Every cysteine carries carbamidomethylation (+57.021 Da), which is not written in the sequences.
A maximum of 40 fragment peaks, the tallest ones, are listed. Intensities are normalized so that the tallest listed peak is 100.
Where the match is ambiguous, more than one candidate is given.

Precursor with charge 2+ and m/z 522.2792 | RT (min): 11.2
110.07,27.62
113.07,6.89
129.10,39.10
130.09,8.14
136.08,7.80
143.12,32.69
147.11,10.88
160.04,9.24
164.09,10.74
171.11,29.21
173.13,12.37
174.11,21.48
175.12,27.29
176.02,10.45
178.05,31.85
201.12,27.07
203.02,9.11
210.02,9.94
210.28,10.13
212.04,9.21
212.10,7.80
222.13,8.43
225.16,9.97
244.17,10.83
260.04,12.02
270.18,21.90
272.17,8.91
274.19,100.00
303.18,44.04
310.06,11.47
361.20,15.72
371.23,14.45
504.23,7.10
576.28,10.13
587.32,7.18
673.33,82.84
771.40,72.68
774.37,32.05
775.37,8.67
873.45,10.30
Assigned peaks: 673.33 (y6) | 303.18 (y2) | 143.12 (a2) | 774.37 (y7) | 171.11 (b2) | 175.12 (y1) | 270.18 (b3) | 371.23 (b4) | 873.45 (y8) | 576.28 (y5)
Possible identities:
* GLVTPGTDQR - confident, 99%
Formula: C43H74N14O16 | Calculated mass: 1042.5407 Da | Precursor mass error: +3.0 ppm | Cleavages seen: 6 of 9 | Protein match: Glutamine rich 2 (Qrich2, A0A140LIY9) | Protein positions: 495-504 | Measured neutral mass: 1042.544 Da | Residues whose order the peaks leave open: G1-L2, G6-D8

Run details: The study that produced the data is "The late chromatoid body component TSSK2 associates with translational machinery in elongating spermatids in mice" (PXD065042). The sample was obtained from Mus musculus. Sample details: strain: C57BL/6; material: testis lysate; treatment: anti-TSSK2 immunoprecipitation; extract: co-immunoprecipitation on Protein G beads. The sample was digested using trypsin. The measurements used Q Exactive HF as the mass spectrometer and HCD for fragmentation.